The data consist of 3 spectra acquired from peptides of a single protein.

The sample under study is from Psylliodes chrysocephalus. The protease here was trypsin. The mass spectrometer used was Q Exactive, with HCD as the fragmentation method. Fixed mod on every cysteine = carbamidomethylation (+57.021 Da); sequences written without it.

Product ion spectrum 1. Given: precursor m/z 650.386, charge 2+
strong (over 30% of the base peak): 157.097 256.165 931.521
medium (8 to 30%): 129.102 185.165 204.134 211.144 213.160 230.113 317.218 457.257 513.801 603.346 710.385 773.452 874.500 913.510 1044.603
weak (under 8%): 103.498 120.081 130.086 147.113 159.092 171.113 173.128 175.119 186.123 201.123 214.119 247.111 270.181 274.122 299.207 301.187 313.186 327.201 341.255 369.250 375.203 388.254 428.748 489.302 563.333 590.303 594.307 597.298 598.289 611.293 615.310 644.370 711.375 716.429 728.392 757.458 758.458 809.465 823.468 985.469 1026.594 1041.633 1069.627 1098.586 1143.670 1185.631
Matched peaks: 147.113 (y1+ +K) | 204.134 (y2+ +G) | 317.218 (y3+ +I) | 388.254 (y4+ +A) | 489.302 (y5+ +T) | 603.346 (y6+ +N) | 716.429 (y7+ +L) | 773.452 (y8+ +G) | 874.500 (y9+ +T) | 931.521 (y10+ +G) | 1044.603 (y11+ +I) | 1143.670 (y12+ +V) | 157.097 (b2+ +GV) | 256.165 (b3+ +V) | 369.250 (b4+ +I) | 130.086 (y1-NH3+) | 186.123 (y2-H2O+) | 299.207 (y3-H2O+) | 428.748 (y9-H2O++) | 913.510 (y10-H2O+) | 457.257 (y10-H2O++) | 1026.594 (y11-H2O+) | 513.801 (y11-H2O++) | 563.333 (y12-H2O++) | 129.102 (a2+) | 341.255 (a4+) | 171.113 (int. IG) | 185.165 (int. VI-CO) | 213.160 (int. VI) | 270.181 (int. VIG)
Possible identities:
1. GVVIGTGLNTAIGK, probability 0.99

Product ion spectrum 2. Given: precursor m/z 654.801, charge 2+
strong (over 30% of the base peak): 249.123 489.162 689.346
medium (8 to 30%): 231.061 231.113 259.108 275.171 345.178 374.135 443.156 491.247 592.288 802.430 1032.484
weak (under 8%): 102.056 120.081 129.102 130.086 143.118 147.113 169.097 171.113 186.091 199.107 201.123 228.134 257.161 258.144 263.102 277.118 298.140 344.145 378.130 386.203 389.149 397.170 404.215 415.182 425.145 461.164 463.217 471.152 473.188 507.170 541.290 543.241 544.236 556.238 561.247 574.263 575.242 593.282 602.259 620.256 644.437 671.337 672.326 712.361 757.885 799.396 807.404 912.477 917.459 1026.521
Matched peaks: 147.113 (y1+ +K) | 275.171 (y2+ +Q) | 404.215 (y3+ +E) | 491.247 (y4+ +S) | 592.288 (y5+ +T) | 689.346 (y6+ +P) | 345.178 (y6++) | 802.430 (y7+ +L) | 917.459 (y8+ +D) | 1032.484 (y9+ +D) | 277.118 (b2+ +EF) | 507.170 (b4+ +DD) | 620.256 (b5+ +L) | 129.102 (y1-H2O+) | 130.086 (y1-NH3+) | 257.161 (y2-H2O+) | 258.144 (y2-NH3+) | 386.203 (y3-H2O+) | 671.337 (y6-H2O+) | 672.326 (y6-NH3+) | 259.108 (b2-H2O+) | 374.135 (b3-H2O+) | 489.162 (b4-H2O+) | 102.056 (a1+) | 249.123 (a2+) | 171.113 (int. PT-CO) | 199.107 (int. PT) | 231.061 (int. DD) | 263.102 (int. FD) | 344.145 (int. DDL) | 378.130 (int. FDD) | 415.182 (int. PTSE) | 543.241 (int. PTSEQ) | 120.081 (imm(F))
Possible identities:
1. EFDDLPTSEQK, probability 0.99

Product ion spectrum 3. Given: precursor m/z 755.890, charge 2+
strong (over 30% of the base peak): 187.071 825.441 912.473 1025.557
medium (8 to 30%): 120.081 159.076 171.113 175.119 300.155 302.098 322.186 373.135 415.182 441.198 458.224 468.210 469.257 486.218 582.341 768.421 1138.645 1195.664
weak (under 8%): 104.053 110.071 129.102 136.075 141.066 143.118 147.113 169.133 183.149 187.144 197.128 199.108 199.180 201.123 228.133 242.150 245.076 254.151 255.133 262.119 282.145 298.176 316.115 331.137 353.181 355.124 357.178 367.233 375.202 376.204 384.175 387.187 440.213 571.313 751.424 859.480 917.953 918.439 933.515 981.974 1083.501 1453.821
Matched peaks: 175.119 (y1+ +R) | 322.186 (y2+ +F) | 469.257 (y3+ +F) | 582.341 (y4+ +L) | 768.421 (y5+ +W) | 825.441 (y6+ +G) | 912.473 (y7+ +S) | 1025.557 (y8+ +I) | 1138.645 (y9+ +L) | 1195.664 (y10+ +G) | 187.071 (b2+ +AD) | 316.115 (b3+ +E) | 373.135 (b4+ +G) | 486.218 (b5+ +L) | 355.124 (b4-H2O+) | 468.210 (b5-H2O+) | 159.076 (a2+) | 458.224 (a5+) | 143.118 (int. GL-CO) | 171.113 (int. GL) | 201.123 (int. IS) | 245.076 (int. DE) | 282.145 (int. EGL-H2O) | 300.155 (int. EGL) | 302.098 (int. DEG) | 331.137 (int. SGW) | 415.182 (int. DEGL) | 120.081 (imm(F))
Possible identities:
1. ADEGLISGWLFFR, probability 0.99

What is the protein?
Calcium-transporting ATPase (PSYICH_LOCUS15424, A0A9P0DBF1).

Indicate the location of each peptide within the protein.
GVVIGTGLNTAIGK (221-234), EFDDLPTSEQK (656-666), ADEGLISGWLFFR (823-835).

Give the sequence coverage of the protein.
The sequence coverage is 38 of 1001 residues, equal to 4%.